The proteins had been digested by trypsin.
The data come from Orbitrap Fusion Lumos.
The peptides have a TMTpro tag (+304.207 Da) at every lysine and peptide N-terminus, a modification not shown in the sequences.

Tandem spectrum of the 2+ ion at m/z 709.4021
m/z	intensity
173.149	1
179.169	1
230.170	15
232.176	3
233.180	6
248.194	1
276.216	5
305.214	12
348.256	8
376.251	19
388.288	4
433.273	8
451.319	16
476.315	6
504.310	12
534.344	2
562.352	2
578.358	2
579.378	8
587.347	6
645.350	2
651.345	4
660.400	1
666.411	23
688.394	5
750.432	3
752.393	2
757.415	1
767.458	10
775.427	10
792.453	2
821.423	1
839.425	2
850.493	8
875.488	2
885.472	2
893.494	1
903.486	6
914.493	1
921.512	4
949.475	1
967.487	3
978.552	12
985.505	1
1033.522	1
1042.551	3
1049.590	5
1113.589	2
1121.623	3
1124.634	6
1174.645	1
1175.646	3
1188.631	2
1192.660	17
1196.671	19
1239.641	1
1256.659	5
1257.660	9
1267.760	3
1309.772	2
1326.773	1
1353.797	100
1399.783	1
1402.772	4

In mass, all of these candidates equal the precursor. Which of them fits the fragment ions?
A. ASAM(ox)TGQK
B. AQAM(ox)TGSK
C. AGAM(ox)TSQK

C.

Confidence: 99%
Ions assigned:
305.214  cleaved tag
348.256  a1
376.251  b1
433.273  b2
451.319  y1
476.315  a3
504.310  b3
562.352  y2-NH3
579.378  y2
587.347  b4-CH4SO
651.345  b4
666.411  y3
688.394  b5-CH4SO
750.432  y4-NH3
752.393  b5
767.458  y4
775.427  b6-CH4SO
839.425  b6
850.493  y5-CH4SO
903.486  b7-CH4SO
914.493  y5
949.475  b7-H2O
967.487  b7
978.552  y7-CH4SO
1042.551  y7